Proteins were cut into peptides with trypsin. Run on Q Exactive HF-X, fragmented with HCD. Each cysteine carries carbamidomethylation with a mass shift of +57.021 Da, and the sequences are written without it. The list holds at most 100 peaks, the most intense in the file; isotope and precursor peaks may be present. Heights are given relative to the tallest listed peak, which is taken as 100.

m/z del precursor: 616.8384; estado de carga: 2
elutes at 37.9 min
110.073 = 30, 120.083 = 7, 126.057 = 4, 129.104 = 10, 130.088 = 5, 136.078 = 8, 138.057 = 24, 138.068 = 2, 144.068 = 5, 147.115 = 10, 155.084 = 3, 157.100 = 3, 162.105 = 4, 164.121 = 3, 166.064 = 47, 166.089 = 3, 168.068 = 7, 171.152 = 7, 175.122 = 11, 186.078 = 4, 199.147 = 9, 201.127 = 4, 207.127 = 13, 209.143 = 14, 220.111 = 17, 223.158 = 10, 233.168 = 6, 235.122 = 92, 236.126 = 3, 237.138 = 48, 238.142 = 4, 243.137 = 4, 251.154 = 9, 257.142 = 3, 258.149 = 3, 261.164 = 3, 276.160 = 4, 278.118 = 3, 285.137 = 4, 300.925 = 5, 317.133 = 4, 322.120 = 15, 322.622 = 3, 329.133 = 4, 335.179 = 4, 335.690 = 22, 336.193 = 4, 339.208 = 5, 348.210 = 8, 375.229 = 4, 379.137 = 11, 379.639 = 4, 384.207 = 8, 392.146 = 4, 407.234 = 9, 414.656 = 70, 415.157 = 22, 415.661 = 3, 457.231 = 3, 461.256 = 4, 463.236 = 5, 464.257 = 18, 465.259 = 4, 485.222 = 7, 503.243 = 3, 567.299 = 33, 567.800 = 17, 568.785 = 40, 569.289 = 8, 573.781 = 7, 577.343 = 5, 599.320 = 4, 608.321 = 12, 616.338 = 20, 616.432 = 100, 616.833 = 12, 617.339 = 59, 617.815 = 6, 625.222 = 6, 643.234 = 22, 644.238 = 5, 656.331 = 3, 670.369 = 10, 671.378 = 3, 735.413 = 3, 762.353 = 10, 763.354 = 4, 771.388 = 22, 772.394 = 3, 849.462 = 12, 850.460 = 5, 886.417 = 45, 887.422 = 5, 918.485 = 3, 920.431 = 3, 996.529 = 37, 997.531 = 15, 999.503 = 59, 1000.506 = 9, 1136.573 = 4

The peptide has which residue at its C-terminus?
K, lysine.

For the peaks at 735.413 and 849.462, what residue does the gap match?
They sit 114.049 apart, and that matches asparagine (N) (residue mass 114.043).

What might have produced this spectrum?
VHFNSAIGPYK, very likely

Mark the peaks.
110.073 [imm H], 120.083 [imm F], 129.104 [y1-H2O], 130.088 [y1-NH3], 136.078 [imm Y], 147.115 [y1], 209.143 [a2], 237.138 [b2], 238.142 [b2 iso1], 339.208 [internal-AIGP], 384.207 [b3], 407.234 [y3], 464.257 [y4], 465.259 [y4 iso1], 567.299 [y10++], 567.800 [y10++ iso1], 577.343 [y5], 608.321 [prec-NH3++], 616.833 [prec++], 656.331 [b6], 735.413 [y7], 849.462 [y8], 850.460 [y8 iso1], 996.529 [y9], 997.531 [y9 iso1]

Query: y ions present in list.
y1, y3, y4, y5, y7, y8, y9 and y10.

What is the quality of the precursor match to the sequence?
The calculated m/z comes out at 616.8248, for an error of +22.1 ppm.

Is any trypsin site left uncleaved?
Missed cleavages: none.

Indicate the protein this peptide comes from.
Glutamate dehydrogenase (gdhA, A0A1D2LUZ6, Brochothrix thermosphacta), residues 85 to 95.